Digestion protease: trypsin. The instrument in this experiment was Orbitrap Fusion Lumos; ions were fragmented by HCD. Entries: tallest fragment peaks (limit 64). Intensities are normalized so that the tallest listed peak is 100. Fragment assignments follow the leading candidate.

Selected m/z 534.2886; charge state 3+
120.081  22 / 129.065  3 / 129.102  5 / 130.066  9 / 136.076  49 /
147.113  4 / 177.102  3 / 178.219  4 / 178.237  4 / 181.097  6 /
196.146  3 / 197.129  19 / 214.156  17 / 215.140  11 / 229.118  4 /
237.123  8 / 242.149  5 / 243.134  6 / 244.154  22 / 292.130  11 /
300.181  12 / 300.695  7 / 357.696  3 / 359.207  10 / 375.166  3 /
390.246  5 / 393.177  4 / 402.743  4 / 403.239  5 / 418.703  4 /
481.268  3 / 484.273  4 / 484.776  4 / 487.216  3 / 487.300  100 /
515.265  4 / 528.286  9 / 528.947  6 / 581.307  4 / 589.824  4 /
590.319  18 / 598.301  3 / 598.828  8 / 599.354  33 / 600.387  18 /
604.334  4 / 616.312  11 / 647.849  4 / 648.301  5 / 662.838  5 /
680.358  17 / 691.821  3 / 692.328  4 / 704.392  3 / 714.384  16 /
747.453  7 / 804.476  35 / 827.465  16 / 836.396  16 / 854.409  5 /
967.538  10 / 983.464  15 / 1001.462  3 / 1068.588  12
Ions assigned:
- 147.113: y(1) +K
- 390.246: y(3) +SR
- 487.300: y(4) +P
- 244.154: y(4) 2+
- 600.387: y(5) +L
- 300.695: y(5) 2+
- 747.453: y(6) +F
- 804.476: y(7) +G
- 402.743: y(7) 2+
- 967.538: y(8) +Y
- 484.273: y(8) 2+
- 1068.588: y(9) +T
- 598.828: y(10) 2+ +Q
- 680.358: y(11) 2+ +Y
- 242.149: b(2) +QI
- 854.409: b(7)
- 1001.462: b(8) +F
- 129.102: y(1)-H2O
- 589.824: y(10)-H2O 2+
- 590.319: y(10)-NH3 2+
- 515.265: b(4)-H2O
- 616.312: b(5)-H2O
- 836.396: b(7)-H2O
- 983.464: b(8)-H2O
- 214.156: a(2)
- 528.286: precursor-H2O 3+
- 292.130: int(YQ)
- 375.166: int(YQT-H2O)
- 393.177: int(YQT)
- 120.081: F immonium
- 136.076: Y immonium
- 484.776: y(8) 2+ isotope
Interpretation: QIYQTYGFLPSRK
Certainty: 99%
Other contenders: none close
Modified residues: none
Molecular formula: C75H113N19O20
Calculated monoisotopic mass: 1599.8409 Da
Precursor error: +1.9 ppm
Matched intensity: 67%
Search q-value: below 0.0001
Observed mass: 1599.844 Da
Residues whose order the peaks leave open: Q1-I2, S11-R12